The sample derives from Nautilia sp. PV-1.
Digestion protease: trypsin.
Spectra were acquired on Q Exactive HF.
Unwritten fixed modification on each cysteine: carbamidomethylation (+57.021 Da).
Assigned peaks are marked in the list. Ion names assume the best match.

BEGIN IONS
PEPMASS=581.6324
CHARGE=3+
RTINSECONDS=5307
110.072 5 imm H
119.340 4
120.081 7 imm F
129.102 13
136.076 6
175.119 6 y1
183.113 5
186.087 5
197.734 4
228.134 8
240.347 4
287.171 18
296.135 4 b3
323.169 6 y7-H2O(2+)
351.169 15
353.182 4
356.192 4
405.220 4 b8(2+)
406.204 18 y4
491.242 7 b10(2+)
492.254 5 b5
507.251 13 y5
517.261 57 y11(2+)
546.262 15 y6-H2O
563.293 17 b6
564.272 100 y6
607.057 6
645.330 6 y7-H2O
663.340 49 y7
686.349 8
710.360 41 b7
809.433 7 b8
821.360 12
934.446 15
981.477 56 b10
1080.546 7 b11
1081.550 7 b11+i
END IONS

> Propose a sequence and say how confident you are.
TGHPVAFVGDVVGTGSSR (secure)

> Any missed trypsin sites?
There are none.

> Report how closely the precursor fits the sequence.
The calculated value is m/z 581.6322, and the resulting error is +0.4 ppm.